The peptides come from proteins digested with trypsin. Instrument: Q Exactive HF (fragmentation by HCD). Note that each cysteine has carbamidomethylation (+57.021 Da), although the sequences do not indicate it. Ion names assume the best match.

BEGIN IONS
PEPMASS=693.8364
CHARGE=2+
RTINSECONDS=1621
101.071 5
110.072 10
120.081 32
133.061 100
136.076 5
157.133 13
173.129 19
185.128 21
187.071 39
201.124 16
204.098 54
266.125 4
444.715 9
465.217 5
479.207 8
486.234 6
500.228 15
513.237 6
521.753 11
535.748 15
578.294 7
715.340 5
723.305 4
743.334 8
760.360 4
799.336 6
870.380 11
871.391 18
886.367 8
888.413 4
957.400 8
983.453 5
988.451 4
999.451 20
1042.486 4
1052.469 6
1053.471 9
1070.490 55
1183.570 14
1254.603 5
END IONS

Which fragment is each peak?
- 133.06: y1
- 204.10: y2
- 201.12: b2
- 743.33: b6
- 871.39: b7
- 999.45: b8
- 500.23: b8++
- 1070.49: b9
- 535.75: b9++
- 1183.57: b10
- 1254.60: b11
- 187.07: y2-NH3
- 1052.47: b9-H2O
- 1053.47: b9-NH3
- 173.13: a2
- 715.34: a6
- 1042.49: a9
- 157.13: int. AL-CO
- 185.13: int. AL
- 266.13: int. HQ
- 465.22: int. HQQA
- 101.07: imm. Q
- 110.07: imm. H
- 120.08: imm. F

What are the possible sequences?
* LSFEEHQQALAN - high

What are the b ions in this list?
b2, b6, b7, b8, b9, b10 and b11.